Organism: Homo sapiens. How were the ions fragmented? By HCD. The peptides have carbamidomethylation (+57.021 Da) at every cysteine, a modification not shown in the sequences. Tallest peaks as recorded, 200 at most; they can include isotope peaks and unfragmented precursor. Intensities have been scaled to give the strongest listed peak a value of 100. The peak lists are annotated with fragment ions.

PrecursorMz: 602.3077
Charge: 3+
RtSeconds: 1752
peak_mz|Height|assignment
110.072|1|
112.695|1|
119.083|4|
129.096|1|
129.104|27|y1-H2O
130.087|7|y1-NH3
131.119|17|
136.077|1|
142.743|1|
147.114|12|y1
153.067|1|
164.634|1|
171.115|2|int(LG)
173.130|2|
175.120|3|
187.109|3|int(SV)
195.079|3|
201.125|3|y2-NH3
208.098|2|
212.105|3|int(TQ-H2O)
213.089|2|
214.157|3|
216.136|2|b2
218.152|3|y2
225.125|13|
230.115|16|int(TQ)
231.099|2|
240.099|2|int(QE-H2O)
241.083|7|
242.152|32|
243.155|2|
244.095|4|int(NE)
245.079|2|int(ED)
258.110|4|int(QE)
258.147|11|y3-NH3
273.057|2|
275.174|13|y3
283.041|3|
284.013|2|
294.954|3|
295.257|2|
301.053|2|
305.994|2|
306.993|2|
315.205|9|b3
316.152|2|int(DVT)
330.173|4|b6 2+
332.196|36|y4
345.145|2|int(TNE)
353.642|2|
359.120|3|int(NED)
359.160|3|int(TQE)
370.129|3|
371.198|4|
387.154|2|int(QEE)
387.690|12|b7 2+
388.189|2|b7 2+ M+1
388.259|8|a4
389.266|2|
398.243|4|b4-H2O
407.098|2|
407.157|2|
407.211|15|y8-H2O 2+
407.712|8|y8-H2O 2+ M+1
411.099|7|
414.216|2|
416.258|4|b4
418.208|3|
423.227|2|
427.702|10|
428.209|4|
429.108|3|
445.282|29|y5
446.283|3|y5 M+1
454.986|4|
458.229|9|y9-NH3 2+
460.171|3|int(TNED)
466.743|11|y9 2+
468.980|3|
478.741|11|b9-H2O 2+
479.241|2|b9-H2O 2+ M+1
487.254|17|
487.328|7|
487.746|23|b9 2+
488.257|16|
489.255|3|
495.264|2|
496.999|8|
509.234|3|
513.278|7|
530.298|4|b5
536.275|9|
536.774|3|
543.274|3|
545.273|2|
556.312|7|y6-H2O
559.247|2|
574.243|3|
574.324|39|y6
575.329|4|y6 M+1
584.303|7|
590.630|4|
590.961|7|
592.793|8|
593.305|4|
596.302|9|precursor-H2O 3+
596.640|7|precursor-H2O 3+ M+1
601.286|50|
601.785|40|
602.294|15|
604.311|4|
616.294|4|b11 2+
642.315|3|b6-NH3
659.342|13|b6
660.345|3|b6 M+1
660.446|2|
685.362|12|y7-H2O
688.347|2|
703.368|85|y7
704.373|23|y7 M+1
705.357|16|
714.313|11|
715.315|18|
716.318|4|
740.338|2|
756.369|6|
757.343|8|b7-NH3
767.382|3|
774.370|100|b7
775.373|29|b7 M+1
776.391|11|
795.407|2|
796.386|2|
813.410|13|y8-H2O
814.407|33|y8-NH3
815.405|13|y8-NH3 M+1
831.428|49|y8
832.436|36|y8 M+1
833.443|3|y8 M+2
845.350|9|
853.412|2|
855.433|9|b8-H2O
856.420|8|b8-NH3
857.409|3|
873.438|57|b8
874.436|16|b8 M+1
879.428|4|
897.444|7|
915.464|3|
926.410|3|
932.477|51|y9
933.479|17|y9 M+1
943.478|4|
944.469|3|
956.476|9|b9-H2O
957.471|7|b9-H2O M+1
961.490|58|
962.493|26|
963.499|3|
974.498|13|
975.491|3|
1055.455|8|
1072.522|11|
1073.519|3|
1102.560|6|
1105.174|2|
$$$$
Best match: KSVTNEDVTQEELGGAK - 99%
Chemical formula: C74H125N21O31
Theoretical neutral mass: 1803.8850 Da
Error: +9.0 ppm
Intensity explained: 61%
Protein: Propionyl-CoA carboxylase beta chain, mitochondrial (PCCB, P05166)
Location: 232-248
Measured neutral mass: 1803.901 Da